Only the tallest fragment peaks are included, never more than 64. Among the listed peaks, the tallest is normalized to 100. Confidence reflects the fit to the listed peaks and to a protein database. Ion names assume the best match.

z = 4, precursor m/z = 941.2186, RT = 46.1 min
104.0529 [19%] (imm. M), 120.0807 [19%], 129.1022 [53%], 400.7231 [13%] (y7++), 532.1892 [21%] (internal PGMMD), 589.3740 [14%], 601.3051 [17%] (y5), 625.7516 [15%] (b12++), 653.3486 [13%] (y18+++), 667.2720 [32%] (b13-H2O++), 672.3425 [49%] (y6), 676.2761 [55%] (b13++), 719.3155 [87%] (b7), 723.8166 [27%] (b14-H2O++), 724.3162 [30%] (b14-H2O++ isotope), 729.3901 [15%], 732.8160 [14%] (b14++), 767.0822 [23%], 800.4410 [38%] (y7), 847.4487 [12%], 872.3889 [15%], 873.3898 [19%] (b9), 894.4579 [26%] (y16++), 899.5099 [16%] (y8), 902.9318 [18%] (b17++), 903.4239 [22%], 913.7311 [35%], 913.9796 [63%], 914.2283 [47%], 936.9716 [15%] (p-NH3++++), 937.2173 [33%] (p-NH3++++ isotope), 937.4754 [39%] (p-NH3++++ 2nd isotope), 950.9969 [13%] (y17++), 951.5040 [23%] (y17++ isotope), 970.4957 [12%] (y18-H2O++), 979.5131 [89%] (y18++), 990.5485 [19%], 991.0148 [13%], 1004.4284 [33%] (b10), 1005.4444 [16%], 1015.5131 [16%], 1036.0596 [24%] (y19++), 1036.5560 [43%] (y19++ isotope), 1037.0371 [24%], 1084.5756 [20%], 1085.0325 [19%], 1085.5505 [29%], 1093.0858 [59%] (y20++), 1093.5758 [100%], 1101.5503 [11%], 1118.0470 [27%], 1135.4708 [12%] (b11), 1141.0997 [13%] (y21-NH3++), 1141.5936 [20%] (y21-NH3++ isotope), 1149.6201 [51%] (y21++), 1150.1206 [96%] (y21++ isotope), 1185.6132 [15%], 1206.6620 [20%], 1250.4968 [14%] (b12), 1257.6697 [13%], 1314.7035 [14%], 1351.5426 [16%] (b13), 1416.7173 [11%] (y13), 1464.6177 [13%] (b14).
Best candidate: SGARESMPGMMDTILNLGLNEKSVEAMVKATNNPR
Reliability: 99%
PTMs: none
Monoisotopic mass: 3760.8369 Da
Matched intensity: 63%
Bond coverage: 17 of 34
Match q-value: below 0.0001
Protein match: Pyruvate, phosphate dikinase (Amuc_1974, B2UNS1)
Location: 109-143
Neutral mass: 3760.845 Da

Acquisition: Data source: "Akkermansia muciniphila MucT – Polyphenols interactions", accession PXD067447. The sample was obtained from Akkermansia muciniphila ATCC BAA-835. Sample details: strain: MucT (ATCC BAA-835); material: cells; medium: basal medium; treatment: vehicle control; time: 12 h. Proteins were subjected to digestion with trypsin. Spectra from Orbitrap Exploris 480, fragmentation method HCD.